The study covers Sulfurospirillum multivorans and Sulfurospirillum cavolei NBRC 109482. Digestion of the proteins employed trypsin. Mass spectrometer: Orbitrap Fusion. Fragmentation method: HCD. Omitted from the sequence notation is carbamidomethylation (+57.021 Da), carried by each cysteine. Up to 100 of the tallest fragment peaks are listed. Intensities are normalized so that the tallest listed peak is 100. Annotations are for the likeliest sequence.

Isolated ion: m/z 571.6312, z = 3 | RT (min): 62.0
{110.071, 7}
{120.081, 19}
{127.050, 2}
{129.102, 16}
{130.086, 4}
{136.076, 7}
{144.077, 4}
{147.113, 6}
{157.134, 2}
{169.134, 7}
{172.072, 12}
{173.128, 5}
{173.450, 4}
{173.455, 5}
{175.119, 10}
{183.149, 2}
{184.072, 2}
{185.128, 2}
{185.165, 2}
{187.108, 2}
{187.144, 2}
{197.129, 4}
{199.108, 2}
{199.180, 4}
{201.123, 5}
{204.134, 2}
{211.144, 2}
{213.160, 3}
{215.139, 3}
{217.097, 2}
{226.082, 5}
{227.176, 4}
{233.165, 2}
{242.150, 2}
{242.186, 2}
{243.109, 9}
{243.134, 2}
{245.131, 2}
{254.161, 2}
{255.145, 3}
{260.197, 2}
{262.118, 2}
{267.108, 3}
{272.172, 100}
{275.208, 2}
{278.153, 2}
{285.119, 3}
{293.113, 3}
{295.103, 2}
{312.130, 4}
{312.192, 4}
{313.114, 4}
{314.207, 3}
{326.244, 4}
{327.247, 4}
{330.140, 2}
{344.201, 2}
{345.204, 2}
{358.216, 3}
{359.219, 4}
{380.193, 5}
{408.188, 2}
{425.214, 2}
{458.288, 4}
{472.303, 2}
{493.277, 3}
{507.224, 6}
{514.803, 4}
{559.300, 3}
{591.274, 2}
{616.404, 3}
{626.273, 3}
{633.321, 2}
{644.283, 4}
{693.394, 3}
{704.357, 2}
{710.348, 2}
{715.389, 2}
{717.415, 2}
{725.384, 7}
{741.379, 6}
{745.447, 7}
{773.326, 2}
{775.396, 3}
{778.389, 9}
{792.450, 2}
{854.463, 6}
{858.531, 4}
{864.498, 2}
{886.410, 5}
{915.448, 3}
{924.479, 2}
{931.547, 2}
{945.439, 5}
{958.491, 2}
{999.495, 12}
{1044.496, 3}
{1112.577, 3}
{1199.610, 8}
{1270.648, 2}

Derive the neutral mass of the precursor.
1711.872 Da, where the mass equals 3 times (m/z − 1.00728).

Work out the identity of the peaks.
y1+ 175.119, y2+ 272.172, y6+ 778.389, y7+ 915.448, y8+ 1044.496, y10+ 1270.648, b2+ 172.072, b3+ 243.109, b4+ 330.140, y2-H2O+ 254.161, y2-NH3+ 255.145, b3-NH3+ 226.082, b4-H2O+ 312.130, b4-NH3+ 313.114, b5-H2O+ 425.214, a2+ 144.077, internal-SI-CO 173.128, internal-IL-CO 199.180, internal-SI 201.123, internal-IE-CO 215.139, internal-IL 227.176, internal-IE 243.134, internal-EH 267.108, internal-SIL 314.207, internal-IEH 380.193, internal-LIEH 493.277, internal-PFFD 507.224, imm H 110.071, imm F 120.081

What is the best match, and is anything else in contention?
NGASILIEHPFFDPR
Chance of being right: 0.99

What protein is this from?
AAA+ ATPase domain-containing protein (SMUL_2024, A0AA86AN07, Sulfurospirillum multivorans), residues 69 to 83.

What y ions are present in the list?
y1, y2, y6, y7, y8 and y10.

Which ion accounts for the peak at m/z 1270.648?
It is y10+ at m/z 1270.648: the last 10 residues (LIEHPFFDPR), charge 1+.

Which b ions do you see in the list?
b2, b3 and b4.